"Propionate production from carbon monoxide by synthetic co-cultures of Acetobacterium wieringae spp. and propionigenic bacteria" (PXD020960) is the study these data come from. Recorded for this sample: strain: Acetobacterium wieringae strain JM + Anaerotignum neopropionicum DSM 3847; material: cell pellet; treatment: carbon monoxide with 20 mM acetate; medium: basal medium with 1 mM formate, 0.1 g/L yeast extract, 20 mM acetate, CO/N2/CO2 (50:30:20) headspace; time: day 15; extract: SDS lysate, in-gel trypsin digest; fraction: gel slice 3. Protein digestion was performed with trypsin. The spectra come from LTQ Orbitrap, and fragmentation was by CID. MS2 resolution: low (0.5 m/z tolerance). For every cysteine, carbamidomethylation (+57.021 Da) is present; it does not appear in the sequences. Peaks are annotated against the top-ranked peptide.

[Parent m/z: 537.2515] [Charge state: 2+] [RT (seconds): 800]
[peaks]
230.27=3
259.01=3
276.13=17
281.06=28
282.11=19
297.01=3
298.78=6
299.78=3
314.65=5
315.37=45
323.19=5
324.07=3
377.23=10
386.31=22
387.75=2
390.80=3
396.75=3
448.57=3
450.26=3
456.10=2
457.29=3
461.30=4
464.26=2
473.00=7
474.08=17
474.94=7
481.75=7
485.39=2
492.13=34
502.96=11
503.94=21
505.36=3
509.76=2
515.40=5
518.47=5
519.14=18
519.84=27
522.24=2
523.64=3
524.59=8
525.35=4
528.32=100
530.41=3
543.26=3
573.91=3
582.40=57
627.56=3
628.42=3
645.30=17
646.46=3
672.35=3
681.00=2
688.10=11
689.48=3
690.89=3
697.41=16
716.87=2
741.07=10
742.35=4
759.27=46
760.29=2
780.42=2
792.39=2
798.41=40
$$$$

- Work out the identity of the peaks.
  {"315.37": "y3 +PAK", "386.31": "y4 +A", "485.39": "y5 +V", "582.40": "y6 +P", "697.41": "y7 +D", "798.41": "y8 +T", "276.13": "b2 +CD", "377.23": "b3 +T", "492.13": "b4 +D", "759.27": "b7 +PVA", "780.42": "y8-H2O", "474.08": "b4-H2O", "464.26": "a4", "528.32": "p-H2O++", "474.94": "b4-H2O isotope", "760.29": "b7 isotope"}

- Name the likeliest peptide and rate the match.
  * CDTDPVAPAK (confidence 0.99)